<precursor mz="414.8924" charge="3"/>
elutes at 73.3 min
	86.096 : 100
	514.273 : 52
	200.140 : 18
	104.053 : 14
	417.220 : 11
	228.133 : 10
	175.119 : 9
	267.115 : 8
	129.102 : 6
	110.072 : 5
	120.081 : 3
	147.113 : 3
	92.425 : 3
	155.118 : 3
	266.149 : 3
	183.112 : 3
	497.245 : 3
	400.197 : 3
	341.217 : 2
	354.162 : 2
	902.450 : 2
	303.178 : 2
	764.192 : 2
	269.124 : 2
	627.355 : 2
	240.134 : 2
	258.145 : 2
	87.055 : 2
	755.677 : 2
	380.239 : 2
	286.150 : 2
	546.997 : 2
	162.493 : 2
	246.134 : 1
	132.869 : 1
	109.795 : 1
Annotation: 86.10 immonium L/I, 87.06 a1, 104.05 immonium M, 175.12 y1, 200.14 a2, 228.13 b2, 240.13 internal IGS-H2O, 258.15 internal IGS, 286.15 y2-NH3, 303.18 y2, 341.22 b3, 400.20 y3-NH3, 417.22 y3, 497.25 y4-NH3, 514.27 y4, 627.36 y5, 902.45 y8
Candidates, best first:
1) NLIGSMLPNQR	99%
Mods: none
Theoretical neutral mass: 1241.6550 Da
Mass error: +0.3 ppm
Matched intensity: 82%
Backbone bonds with an ion: 7 of 10

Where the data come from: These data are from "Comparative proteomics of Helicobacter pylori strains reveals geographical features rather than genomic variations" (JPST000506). Recorded for this sample: organism: Helicobacter pylori. For digestion, trypsin was used.